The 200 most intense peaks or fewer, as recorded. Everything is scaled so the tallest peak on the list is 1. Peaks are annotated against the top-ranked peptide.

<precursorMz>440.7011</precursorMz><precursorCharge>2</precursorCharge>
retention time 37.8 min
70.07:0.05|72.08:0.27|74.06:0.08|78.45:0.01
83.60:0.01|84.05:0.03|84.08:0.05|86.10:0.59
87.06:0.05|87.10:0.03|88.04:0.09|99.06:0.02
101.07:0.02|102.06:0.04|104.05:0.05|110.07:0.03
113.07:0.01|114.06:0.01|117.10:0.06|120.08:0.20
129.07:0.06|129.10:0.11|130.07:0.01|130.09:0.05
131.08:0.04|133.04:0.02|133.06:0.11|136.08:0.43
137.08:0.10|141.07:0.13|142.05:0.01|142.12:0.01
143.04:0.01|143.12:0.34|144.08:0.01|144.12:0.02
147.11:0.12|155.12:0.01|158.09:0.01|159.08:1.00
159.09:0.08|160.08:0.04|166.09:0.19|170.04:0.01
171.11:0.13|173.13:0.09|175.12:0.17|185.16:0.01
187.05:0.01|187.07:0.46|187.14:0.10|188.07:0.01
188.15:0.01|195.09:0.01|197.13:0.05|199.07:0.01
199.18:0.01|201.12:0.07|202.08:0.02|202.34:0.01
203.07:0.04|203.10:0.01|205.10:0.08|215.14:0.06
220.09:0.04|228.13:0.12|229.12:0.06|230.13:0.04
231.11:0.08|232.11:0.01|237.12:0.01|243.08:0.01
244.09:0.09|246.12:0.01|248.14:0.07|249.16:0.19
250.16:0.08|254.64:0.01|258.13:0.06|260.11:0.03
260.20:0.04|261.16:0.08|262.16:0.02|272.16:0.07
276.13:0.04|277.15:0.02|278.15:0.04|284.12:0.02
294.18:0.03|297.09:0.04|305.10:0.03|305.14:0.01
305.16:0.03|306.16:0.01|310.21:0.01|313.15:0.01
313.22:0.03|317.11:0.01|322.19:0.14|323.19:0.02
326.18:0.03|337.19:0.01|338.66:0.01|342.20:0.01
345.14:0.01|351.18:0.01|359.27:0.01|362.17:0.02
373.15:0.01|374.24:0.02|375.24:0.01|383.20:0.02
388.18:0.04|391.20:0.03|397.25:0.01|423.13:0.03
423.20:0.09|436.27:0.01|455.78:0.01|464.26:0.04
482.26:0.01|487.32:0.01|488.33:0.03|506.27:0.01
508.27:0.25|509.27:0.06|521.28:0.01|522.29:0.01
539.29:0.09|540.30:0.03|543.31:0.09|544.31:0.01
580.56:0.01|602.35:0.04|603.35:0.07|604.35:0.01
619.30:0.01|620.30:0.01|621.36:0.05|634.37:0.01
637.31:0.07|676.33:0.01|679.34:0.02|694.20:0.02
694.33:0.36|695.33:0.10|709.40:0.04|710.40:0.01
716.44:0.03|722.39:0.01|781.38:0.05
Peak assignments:
- 159.08: a2
- 187.07: b2
- 694.33: y5
- 508.27: y3
- 120.08: Imm-F
- 175.12: y1
- 322.19: y2
- 695.33: y5 isotope
- 88.04: a1
- 244.09: b3
- 159.09: Imm-W
- 637.31: y4
- 509.27: y3 isotope
- 102.06: Imm-E
- 160.08: a2 isotope
- 305.16: y2-NH3
- 84.05: Imm-E-H2O
- 188.07: b2 isotope
- 676.33: y5-H2O
- 338.66: y5-H2O 2+
- 619.30: y4-H2O
- 158.09: y1-NH3
Candidate: DAGEWFR
How sure: very high
Modifications: none; Formula: C40H53N11O12; Protein: Chitin-binding type-2 domain-containing protein (PSYICH_LOCUS423, A0A9P0G6B8); Residues: 44-50; Neutral mass: 879.388 Da; Order taken from the database: D1-A2

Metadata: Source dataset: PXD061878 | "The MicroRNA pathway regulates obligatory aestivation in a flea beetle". Organism of origin: Psylliodes chrysocephalus. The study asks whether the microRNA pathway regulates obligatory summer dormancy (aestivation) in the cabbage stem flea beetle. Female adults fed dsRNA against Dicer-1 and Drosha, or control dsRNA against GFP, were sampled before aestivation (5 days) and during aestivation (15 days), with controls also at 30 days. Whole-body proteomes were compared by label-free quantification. The peptides result from digestion with trypsin. These are HCD spectra acquired on Q Exactive.